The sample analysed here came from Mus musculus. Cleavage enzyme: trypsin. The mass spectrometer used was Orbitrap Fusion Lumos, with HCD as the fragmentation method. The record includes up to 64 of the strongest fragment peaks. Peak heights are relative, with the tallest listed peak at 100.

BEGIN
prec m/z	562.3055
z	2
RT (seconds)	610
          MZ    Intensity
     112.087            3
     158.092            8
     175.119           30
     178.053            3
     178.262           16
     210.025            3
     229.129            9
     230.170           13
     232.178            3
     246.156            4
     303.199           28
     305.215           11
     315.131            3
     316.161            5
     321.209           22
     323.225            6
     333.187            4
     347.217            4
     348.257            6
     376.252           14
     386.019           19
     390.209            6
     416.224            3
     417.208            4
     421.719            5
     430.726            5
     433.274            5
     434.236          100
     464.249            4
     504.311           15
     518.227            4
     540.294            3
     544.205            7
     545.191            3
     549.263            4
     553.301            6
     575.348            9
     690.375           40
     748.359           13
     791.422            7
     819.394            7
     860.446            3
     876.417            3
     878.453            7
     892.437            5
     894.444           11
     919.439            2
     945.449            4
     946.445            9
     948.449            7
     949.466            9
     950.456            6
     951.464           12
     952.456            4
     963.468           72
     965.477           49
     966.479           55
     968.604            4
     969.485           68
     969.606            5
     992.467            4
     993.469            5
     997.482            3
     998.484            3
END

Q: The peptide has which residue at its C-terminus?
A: R, arginine.

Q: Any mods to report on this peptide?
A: Yes (a TMTpro tag on the N-terminus).

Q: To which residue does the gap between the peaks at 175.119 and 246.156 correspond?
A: It works out to 71.037, which fits alanine (A) (residue mass 71.037).

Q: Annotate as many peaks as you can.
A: {"175.119": "y1 +R", "246.156": "y2 +A", "333.187": "y3 +S", "434.236": "y4 +T", "549.263": "y5 +D", "748.359": "y8 +GAA", "376.252": "b1 +[+304.2071]-A", "433.274": "b2 +G", "504.311": "b3 +A", "575.348": "b4 +A", "690.375": "b5 +D", "791.422": "b6 +T", "878.453": "b7 +S", "158.092": "y1-NH3", "229.129": "y2-NH3", "316.161": "y3-NH3", "416.224": "y4-H2O", "417.208": "y4-NH3", "860.446": "b7-H2O", "348.257": "a1", "553.301": "precursor-H2O++", "315.131": "internal-GAAD", "112.087": "imm(R-NH3)", "305.215": "whole tag"}

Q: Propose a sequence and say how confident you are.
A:
1. [+304.2071]-AGAADTSAR 99%